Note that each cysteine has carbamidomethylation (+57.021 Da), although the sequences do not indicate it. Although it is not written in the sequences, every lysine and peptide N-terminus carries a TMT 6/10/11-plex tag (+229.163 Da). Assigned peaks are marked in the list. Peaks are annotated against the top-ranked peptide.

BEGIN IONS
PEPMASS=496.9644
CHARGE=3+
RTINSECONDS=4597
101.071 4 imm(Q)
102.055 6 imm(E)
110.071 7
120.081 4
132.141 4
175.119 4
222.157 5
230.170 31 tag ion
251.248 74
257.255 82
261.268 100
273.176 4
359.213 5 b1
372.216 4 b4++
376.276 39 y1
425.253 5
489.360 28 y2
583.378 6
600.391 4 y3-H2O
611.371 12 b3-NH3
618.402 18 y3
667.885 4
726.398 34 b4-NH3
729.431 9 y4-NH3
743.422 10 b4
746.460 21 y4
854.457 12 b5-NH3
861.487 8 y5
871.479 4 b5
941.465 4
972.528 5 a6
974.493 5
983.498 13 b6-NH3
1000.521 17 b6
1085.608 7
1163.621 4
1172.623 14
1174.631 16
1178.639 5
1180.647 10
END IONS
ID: ERLDQELK
Conf.: secure, 99%
Not ruled out: none found
Mods: only the fixed ones; Molecular formula: C59[13C]8H115N15[15N]2O20; Precursor error: +0.0 ppm; Matched intensity: 44%; Backbone bonds with an ion: 6 of 7; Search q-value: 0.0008; Order taken from the database: R2-L3

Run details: The sample is from Mytilus galloprovincialis. Sample details: run type: fraction series; material: gills; mixed conditions: control, solvent control (acetone) and TDCPP 10 µg/L at 7 and 28 days; extract: high pH reversed-phase peptide fraction; fraction: fraction 3. The protease here was trypsin. Measured on LTQ Orbitrap Elite.